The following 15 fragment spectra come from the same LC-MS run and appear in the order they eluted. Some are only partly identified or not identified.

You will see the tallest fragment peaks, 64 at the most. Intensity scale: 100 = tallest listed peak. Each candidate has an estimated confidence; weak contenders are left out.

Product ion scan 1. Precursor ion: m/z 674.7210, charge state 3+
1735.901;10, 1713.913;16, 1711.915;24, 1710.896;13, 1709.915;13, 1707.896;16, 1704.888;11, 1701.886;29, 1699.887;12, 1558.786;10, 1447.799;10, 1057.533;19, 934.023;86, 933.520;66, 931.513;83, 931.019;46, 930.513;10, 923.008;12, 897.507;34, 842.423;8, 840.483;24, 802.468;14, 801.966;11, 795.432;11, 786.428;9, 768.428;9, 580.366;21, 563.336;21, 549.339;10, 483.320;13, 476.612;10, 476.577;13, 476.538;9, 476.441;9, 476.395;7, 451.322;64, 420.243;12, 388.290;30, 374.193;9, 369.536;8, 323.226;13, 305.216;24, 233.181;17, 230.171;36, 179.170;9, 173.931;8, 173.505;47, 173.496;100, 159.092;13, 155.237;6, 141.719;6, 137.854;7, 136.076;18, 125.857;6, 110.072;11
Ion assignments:
* 451.322 = y1
* 580.366 = y2
* 840.483 = y4
* 897.507 = y5
* 1057.533 = y6
* 801.966 = y8 2+
* 420.243 = b1
* 483.320 = b3 2+
* 563.336 = b4 2+
* 786.428 = b8 2+
* 136.076 = imm(Y)
* 305.216 = tag ion
* 802.468 = y8 2+ isotope
Rank 1: (tmtpro)-DK(tmtpro)LC(cam)GPYEK(tmtpro), 0.99
Modified residues: a TMTpro tag on the N-terminus, a TMTpro tag on K2, carbamidomethylation on C4 and a TMTpro tag on K9
Precursor mass error: -1.3 ppm

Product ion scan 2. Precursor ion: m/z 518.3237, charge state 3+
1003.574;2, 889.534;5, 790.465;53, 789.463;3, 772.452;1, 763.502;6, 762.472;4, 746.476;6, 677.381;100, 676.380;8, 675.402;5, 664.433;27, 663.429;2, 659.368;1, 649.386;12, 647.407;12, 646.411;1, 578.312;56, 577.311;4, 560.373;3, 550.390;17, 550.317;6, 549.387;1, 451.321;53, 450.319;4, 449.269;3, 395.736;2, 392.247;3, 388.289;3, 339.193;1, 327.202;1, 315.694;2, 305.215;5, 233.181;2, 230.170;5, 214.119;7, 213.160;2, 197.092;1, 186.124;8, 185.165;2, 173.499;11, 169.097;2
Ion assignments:
* 451.321 = y1
* 550.390 = y2
* 664.433 = y3
* 763.502 = y4
* 392.247 = b1
* 449.269 = b2
* 578.312 = b3
* 677.381 = b4
* 790.465 = b5
* 889.534 = b6
* 1003.574 = b7
* 647.407 = y3-NH3
* 746.476 = y4-NH3
* 659.368 = b4-H2O
* 772.452 = b5-H2O
* 550.317 = a3
* 649.386 = a4
* 762.472 = a5
* 185.165 = int. VL-CO
* 186.124 = int. VN-CO
* 213.160 = int. VL
* 214.119 = int. VN
* 327.202 = int. LVN
* 305.215 = tag ion
Rank 1: (tmtpro)-SGEVLVNVK(tmtpro), 0.99
Modified residues: a TMTpro tag on the N-terminus and a TMTpro tag on K9
Precursor mass error: +0.7 ppm

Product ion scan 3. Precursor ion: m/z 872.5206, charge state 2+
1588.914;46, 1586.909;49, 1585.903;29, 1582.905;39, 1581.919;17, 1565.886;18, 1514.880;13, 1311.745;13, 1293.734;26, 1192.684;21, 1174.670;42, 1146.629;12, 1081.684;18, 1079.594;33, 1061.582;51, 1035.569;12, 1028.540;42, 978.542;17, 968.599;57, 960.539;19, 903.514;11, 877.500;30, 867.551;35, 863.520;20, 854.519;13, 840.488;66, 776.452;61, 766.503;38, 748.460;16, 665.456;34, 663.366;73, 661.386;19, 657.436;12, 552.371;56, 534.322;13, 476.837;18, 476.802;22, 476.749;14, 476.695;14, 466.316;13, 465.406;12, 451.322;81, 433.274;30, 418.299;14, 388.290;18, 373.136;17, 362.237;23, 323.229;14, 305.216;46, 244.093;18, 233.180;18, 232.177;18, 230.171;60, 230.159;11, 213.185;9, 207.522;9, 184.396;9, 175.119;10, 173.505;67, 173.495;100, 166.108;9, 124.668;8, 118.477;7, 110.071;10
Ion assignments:
* 451.322 = y1
* 552.371 = y2
* 665.456 = y3
* 766.503 = y4
* 867.551 = y5
* 968.599 = y6
* 1081.684 = y7
* 362.237 = b1
* 433.274 = b2
* 534.322 = b3
* 663.366 = b4
* 776.452 = b5
* 877.500 = b6
* 978.542 = b7
* 1079.594 = b8
* 1192.684 = b9
* 1293.734 = b10
* 960.539 = b7-H2O
* 1061.582 = b8-H2O
* 1174.670 = b9-H2O
* 748.460 = a5
* 863.520 = parent-H2O 2+
* 305.216 = tag ion
Rank 1: (tmtpro)-GATEITTTITK(tmtpro), 0.99
Modified residues: a TMTpro tag on the N-terminus and a TMTpro tag on K11
Precursor mass error: -0.5 ppm

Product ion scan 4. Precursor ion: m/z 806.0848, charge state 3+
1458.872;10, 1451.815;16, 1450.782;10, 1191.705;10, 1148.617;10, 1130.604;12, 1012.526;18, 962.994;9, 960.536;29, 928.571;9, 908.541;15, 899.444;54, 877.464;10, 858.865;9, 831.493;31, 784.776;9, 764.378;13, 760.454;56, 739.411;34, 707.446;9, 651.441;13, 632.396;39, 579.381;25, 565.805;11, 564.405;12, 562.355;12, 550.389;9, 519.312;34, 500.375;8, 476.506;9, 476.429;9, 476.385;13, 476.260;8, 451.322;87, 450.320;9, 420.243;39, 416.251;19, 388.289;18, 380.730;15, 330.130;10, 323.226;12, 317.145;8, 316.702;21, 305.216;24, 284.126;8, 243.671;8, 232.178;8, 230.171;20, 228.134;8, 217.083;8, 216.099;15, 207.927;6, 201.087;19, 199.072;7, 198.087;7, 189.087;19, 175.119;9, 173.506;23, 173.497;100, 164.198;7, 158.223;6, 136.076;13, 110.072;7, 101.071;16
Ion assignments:
* 451.322 = y1
* 579.381 = y2
* 739.411 = y3
* 899.444 = y4
* 1012.526 = y5
* 420.243 = b1
* 519.312 = b2
* 632.396 = b3
* 760.454 = b4
* 831.493 = b5
* 960.536 = b6
* 1148.617 = b8
* 562.355 = y2-NH3
* 1130.604 = b8-H2O
* 189.087 = int. TS
* 198.087 = int. SQ-H2O
* 201.087 = int. AE
* 216.099 = int. SQ
* 317.145 = int. TSQ
* 101.071 = imm(Q)
* 305.216 = tag ion
Rank 1: (tmtpro)-DVLQAETSQQLC(cam)C(cam)QK(tmtpro), 0.99
Modified residues: a TMTpro tag on the N-terminus, carbamidomethylation on C12, carbamidomethylation on C13 and a TMTpro tag on K15
Precursor mass error: -2.4 ppm

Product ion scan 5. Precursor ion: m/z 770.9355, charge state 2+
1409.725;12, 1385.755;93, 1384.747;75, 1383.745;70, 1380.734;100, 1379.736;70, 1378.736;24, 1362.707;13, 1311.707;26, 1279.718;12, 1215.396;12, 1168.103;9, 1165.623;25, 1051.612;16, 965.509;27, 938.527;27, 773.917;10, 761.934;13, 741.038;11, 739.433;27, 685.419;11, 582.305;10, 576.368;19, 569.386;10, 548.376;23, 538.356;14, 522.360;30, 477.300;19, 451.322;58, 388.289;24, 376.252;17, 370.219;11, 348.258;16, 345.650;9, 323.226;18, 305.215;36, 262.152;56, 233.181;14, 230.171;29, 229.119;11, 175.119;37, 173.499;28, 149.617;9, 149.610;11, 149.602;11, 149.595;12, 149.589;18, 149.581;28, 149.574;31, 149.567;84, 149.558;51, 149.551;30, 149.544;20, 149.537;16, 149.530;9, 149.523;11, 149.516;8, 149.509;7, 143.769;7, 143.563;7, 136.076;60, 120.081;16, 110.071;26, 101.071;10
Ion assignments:
* 175.119 = y1
* 262.152 = y2
* 965.509 = y8
* 1165.623 = y10
* 376.252 = b1
* 477.300 = b2
* 576.368 = b3
* 739.433 = b4
* 938.527 = b6
* 1051.612 = b7
* 1279.718 = b9
* 348.258 = a1
* 548.376 = a3
* 761.934 = parent-H2O 2+
* 101.071 = imm(Q)
* 136.076 = imm(Y)
* 305.215 = tag ion
Rank 1: (tmtpro)-ATVYAQLVESR, 0.99
Modified residues: a TMTpro tag on the N-terminus
Precursor mass error: -1.1 ppm

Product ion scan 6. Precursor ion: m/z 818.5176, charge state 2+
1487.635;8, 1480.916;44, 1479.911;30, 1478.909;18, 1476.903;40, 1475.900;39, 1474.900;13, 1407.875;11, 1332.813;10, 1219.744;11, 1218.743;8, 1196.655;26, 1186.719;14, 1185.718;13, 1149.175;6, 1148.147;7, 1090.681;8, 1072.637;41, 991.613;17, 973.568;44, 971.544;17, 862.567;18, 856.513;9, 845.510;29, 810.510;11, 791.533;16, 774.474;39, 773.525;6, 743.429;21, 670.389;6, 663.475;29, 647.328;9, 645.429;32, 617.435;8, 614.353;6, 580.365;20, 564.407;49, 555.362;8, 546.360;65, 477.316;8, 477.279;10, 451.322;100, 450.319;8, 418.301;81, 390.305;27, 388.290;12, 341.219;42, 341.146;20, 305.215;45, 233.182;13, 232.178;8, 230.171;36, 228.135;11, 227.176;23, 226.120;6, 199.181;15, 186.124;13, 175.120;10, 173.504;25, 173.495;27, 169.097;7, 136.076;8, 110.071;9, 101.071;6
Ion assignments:
* 451.322 = y1
* 564.407 = y2
* 663.475 = y3
* 791.533 = y4
* 862.567 = y5
* 991.613 = y6
* 1090.681 = y7
* 1218.743 = y8
* 418.301 = b1
* 546.360 = b2
* 645.429 = b3
* 774.474 = b4
* 845.510 = b5
* 973.568 = b6
* 1072.637 = b7
* 1185.718 = b8
* 773.525 = y4-H2O
* 390.305 = a1
* 617.435 = a3
* 228.135 = int. QV
* 341.219 = int. QVL
* 101.071 = imm(Q)
* 305.215 = tag ion
* 1186.719 = b8 isotope
* 1219.744 = y8 isotope
Rank 1: (tmtpro)-LQVEAQVLK(tmtpro), 0.99
Modified residues: a TMTpro tag on the N-terminus and a TMTpro tag on K9
Precursor mass error: -0.6 ppm

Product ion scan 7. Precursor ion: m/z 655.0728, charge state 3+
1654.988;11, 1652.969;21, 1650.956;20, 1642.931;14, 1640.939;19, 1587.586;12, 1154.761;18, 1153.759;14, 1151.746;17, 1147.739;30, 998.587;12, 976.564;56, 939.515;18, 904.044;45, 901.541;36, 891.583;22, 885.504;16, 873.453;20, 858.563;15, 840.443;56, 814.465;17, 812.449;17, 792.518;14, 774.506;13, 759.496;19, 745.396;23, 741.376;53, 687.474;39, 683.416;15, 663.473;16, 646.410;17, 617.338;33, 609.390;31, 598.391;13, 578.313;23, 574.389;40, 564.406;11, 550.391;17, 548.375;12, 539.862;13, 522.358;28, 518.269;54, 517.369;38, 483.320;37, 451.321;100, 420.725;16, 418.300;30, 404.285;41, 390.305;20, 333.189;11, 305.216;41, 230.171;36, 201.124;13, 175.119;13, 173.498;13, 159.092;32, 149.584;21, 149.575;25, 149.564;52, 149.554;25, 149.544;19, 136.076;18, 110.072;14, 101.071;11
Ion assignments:
* 451.321 = y1
* 598.391 = y2
* 814.465 = y4
* 885.504 = y5
* 998.587 = y6
* 418.300 = b1
* 483.320 = b3 2+
* 539.862 = b4 2+
* 683.416 = b7 2+
* 390.305 = a1
* 305.216 = tag ion
Rank 1: (tmtpro)-LK(tmtpro)DIASEFK(tmtpro), 0.99
Modified residues: a TMTpro tag on the N-terminus, a TMTpro tag on K2 and a TMTpro tag on K9
Precursor mass error: -0.3 ppm
Probable co-eluting peptide: (tmtpro)-VIGLSSDLQQVGGASAR, charge 3, m/z 654.70; its peaks: y1 175.119, y3 333.189, b2 517.369, y6 518.269, b3 574.389, y7 617.338, b4 687.474, y8 745.396, b5 774.506, y9 873.453, b7 976.564

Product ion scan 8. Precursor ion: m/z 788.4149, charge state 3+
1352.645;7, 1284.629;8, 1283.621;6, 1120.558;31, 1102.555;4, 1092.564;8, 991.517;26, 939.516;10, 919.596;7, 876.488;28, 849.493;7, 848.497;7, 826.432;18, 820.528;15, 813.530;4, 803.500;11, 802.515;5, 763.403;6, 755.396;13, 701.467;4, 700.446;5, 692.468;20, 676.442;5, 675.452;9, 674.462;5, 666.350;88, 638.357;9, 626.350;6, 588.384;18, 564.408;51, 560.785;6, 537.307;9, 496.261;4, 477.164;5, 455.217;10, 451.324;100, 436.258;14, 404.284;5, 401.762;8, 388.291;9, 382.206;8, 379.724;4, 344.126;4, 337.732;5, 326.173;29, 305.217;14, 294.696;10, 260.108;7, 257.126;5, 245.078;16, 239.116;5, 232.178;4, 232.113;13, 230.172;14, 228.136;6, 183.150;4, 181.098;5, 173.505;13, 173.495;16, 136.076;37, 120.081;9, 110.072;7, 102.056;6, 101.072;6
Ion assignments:
* 451.324 = y1
* 588.384 = y2
* 294.696 = y2 2+
* 701.467 = y3
* 1092.564 = y6
* 626.350 = b3
* 755.396 = b4
* 826.432 = b5
* 939.516 = b6
* 101.072 = imm(Q)
* 102.056 = imm(E)
* 110.072 = imm(H)
* 120.081 = imm(F)
* 136.076 = imm(Y)
* 305.217 = tag ion
Rank 1: (tmtpro)-SAYEALGQFC(cam)C(cam)ALHK(tmtpro), 0.90
Modified residues: a TMTpro tag on the N-terminus, carbamidomethylation on C10, carbamidomethylation on C11 and a TMTpro tag on K15
Precursor mass error: +7.2 ppm

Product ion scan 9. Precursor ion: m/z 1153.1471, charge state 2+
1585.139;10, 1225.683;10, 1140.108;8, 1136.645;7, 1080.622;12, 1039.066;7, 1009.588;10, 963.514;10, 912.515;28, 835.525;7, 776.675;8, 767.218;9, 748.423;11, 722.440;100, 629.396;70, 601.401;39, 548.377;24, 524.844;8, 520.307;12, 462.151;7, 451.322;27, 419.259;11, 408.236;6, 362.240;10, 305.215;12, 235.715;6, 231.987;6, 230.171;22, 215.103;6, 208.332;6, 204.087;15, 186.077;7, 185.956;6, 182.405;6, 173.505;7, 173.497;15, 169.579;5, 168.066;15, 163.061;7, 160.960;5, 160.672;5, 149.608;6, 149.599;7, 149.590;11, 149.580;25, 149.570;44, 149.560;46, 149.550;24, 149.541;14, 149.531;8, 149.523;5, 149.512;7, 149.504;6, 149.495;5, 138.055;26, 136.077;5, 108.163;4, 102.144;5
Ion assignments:
* 451.322 = y1
* 722.440 = y4
* 835.525 = y5
* 1009.588 = y7
* 1080.622 = y8
* 362.240 = b1
* 419.259 = b2
* 629.396 = b4
* 912.515 = b7
* 1225.683 = b10
* 601.401 = a4
* 305.215 = tag ion
Rank 1: (tmtpro)-GGPIPADLEAASSLPSSK(tmtpro), 0.99
Modified residues: a TMTpro tag on the N-terminus and a TMTpro tag on K18
Precursor mass error: -1.1 ppm

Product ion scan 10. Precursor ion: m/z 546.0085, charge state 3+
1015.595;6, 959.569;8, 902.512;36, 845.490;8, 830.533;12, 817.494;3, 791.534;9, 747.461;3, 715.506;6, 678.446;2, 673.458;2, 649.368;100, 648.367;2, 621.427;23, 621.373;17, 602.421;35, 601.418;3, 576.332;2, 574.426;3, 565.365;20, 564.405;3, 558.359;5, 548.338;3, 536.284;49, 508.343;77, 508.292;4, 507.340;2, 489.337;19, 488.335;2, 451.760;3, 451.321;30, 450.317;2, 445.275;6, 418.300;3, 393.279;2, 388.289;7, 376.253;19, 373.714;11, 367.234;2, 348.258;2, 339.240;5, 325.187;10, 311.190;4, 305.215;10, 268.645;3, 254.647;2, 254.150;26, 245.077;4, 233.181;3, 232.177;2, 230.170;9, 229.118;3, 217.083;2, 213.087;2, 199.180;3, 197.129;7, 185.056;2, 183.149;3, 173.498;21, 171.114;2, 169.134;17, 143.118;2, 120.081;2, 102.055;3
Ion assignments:
* 451.321 = y1
* 508.343 = y2
* 621.427 = y3
* 791.534 = y5
* 376.253 = b1
* 536.284 = b2
* 649.368 = b3
* 845.490 = b5
* 902.512 = b6
* 1015.595 = b7
* 348.258 = a1
* 508.292 = a2
* 621.373 = a3
* 817.494 = a5
* 143.118 = int. GL-CO
* 169.134 = int. PV-CO
* 171.114 = int. GL
* 197.129 = int. PV
* 254.150 = int. PVG
* 367.234 = int. IPVG
* 305.215 = tag ion
Rank 1: (tmtpro)-AC(cam)IPVGLLGK(tmtpro), 0.99
Modified residues: a TMTpro tag on the N-terminus, carbamidomethylation on C2 and a TMTpro tag on K10
Precursor mass error: -0.1 ppm

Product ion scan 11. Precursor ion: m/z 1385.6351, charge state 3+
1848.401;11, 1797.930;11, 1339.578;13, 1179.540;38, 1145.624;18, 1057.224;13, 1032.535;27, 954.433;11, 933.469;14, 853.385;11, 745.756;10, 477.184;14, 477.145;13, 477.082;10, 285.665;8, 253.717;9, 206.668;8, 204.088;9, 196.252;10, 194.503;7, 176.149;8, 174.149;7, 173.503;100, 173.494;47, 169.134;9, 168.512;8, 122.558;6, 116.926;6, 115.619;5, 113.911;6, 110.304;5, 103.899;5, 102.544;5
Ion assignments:
* 853.385 = y9
* 954.433 = y10
* 1179.540 = y12
* 1339.578 = y13
* 933.469 = b5
* 1032.535 = b6
* 1145.624 = b7
Rank 1: (tmtpro)-IEC(cam)PEVLNC(cam)ANPITPTGEC(cam)C(cam)PVC(cam)PQTGGGDTSFGR, 0.60 / something unlisted, 0.40

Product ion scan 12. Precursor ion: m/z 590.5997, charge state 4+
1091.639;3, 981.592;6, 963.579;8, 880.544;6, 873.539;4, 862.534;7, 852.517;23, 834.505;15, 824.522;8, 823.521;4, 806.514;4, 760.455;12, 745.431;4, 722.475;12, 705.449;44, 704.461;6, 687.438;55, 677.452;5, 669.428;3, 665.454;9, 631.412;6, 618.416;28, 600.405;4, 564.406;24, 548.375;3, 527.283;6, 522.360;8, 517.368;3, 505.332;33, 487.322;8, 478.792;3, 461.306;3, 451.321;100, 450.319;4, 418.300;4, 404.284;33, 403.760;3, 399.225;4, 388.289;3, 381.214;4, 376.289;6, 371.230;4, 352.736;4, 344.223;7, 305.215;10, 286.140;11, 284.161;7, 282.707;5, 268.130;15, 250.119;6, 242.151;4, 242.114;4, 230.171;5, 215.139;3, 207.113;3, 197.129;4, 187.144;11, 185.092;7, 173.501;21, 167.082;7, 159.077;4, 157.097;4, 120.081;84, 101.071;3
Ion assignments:
* 451.321 = y1
* 564.406 = y2
* 282.707 = y2 2+
* 665.454 = y3
* 722.475 = y4
* 823.521 = y5
* 880.544 = y6
* 981.592 = y7
* 404.284 = b1
* 505.332 = b2
* 618.416 = b3
* 705.449 = b4
* 852.517 = b5
* 704.461 = y4-H2O
* 352.736 = y4-H2O 2+
* 862.534 = y6-H2O
* 963.579 = y7-H2O
* 1091.639 = y8-H2O
* 745.431 = y12-H2O 2+
* 487.322 = b2-H2O
* 600.405 = b3-H2O
* 687.438 = b4-H2O
* 834.505 = b5-H2O
* 376.289 = a1
* 677.452 = a4
* 824.522 = a5
* 157.097 = int. PS-CO
* 159.077 = int. TG
* 167.082 = int. PS-H2O
* 185.092 = int. PS
* 187.144 = int. TL-CO
* 197.129 = int. TL-H2O
* 215.139 = int. TL
* 242.151 = int. LQ
* 268.130 = int. PST-H2O
* 286.140 = int. PST
* 399.225 = int. PSTL
* 527.283 = int. PSTLQ
* 101.071 = imm(Q)
* 120.081 = imm(F)
* 305.215 = tag ion
Rank 1: (tmtpro)-VTLSFPSTLQTGTGTLK(tmtpro), 0.99
Modified residues: a TMTpro tag on the N-terminus and a TMTpro tag on K17
Precursor mass error: +1.8 ppm

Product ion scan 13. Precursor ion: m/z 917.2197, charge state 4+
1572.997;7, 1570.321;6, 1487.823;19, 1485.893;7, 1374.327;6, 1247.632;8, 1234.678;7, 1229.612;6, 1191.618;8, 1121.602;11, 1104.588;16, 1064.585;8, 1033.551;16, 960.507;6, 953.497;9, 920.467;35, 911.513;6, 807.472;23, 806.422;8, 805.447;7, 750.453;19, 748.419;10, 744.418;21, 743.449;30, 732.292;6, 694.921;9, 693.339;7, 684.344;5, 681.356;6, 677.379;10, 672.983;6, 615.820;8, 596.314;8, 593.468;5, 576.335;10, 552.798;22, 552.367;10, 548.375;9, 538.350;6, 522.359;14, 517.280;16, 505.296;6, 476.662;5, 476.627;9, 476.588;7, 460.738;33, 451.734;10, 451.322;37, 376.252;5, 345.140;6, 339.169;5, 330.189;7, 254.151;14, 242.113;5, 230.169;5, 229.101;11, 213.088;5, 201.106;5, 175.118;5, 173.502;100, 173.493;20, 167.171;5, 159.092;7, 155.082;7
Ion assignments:
* 451.322 = y1
* 522.359 = y2
* 750.453 = y4
* 807.472 = y5
* 1064.585 = y8
* 1121.602 = y9
* 1234.678 = y10
* 1487.823 = y13
* 744.418 = y13 2+
* 376.252 = b1
* 505.296 = b2
* 576.335 = b3
* 677.379 = b4
* 805.447 = b5
* 920.467 = b6
* 1033.551 = b7
* 1104.588 = b8
* 1191.618 = b9
* 1229.612 = y24-NH3 2+
* 254.151 = int. PGV
* 345.140 = int. TQD
Rank 1: (tmtpro)-AEATQDLASGASASSADPMIPGVLGGAEGPMAK(tmtpro), 0.99
Modified residues: a TMTpro tag on the N-terminus and a TMTpro tag on K33
Precursor mass error: -2.1 ppm

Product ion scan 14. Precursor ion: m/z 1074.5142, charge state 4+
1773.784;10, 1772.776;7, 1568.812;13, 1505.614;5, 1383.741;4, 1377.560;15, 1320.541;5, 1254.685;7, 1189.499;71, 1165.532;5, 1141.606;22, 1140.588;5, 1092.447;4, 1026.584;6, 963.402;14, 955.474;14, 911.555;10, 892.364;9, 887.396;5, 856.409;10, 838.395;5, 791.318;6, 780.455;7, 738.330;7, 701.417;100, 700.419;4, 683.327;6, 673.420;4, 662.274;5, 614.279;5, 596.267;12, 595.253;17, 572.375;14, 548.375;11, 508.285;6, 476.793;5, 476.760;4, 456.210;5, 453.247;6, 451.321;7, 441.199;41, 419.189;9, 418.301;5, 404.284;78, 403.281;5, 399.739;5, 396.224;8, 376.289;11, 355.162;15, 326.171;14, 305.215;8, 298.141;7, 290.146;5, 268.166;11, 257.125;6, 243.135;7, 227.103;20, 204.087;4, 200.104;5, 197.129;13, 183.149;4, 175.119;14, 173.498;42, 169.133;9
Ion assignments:
* 175.119 = y1
* 290.146 = y2
* 419.189 = y3
* 662.274 = y5
* 791.318 = y6
* 892.364 = y7
* 963.402 = y8
* 1092.447 = y9
* 1189.499 = y10
* 595.253 = y10 2+
* 1320.541 = y11
* 1377.560 = y12
* 1505.614 = y13
* 1772.776 = y16
* 404.284 = b1
* 572.375 = b3
* 701.417 = b4
* 911.555 = b6
* 1026.584 = b7
* 1141.606 = b8
* 1254.685 = b9
* 1383.741 = b10
* 1568.812 = b12
* 780.455 = b5-H2O
* 376.289 = a1
* 673.420 = a4
* 169.133 = int. VP-CO
* 197.129 = int. VP
* 200.104 = int. AQ
* 227.103 = int. EP
* 243.135 = int. LE
* 257.125 = int. AQG
* 268.166 = int. PVA
* 298.141 = int. PAE
* 326.171 = int. PLD
* 355.162 = int. QPE
* 396.224 = int. PVAQ
* 441.199 = int. PLDD
* 453.247 = int. PVAQG
* 456.210 = int. PEQT
* 614.279 = int. PEQTGT
* 683.327 = int. PLDDLE
* 305.215 = tag ion
* 1773.784 = y16 isotope
Rank 1: (tmtpro)-VPAEPLDDLEGQPEQTGTLEVPVAQGMPEATEQDEDR, 0.99
Modified residues: a TMTpro tag on the N-terminus
Precursor mass error: -2.8 ppm

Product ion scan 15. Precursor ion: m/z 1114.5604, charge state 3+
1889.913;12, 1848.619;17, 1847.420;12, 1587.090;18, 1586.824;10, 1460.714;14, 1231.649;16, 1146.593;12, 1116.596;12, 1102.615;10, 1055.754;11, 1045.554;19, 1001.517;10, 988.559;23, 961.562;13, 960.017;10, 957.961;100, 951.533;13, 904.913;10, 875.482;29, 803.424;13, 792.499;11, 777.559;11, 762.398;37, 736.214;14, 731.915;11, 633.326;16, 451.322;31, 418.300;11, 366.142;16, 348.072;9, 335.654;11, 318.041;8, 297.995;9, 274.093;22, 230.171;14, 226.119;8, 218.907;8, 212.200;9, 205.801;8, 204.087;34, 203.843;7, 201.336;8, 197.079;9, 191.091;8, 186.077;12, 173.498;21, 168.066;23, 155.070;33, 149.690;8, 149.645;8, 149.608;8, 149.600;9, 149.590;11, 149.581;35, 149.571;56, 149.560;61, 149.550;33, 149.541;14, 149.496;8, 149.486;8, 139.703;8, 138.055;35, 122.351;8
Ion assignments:
* 633.326 = y5
* 803.424 = y7
* 1045.554 = y9
* 1116.596 = y10
* 1460.714 = y13
* 957.961 = y17 2+
* 418.300 = b1
* 762.398 = b4
* 875.482 = b5
* 988.559 = b6
* 1102.615 = b7
* 1231.649 = b8
Rank 1: (tmtpro)-LDNDILNEPVPPEMSEQALEAVSEELR, 0.90
Modified residues: a TMTpro tag on the N-terminus
Precursor mass error: -2.3 ppm

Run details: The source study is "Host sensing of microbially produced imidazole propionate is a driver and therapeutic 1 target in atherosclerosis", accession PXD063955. The biological source of the sample is Mus musculus. Digested with trypsin. Precursors were fragmented using HCD; instrument: Orbitrap Fusion.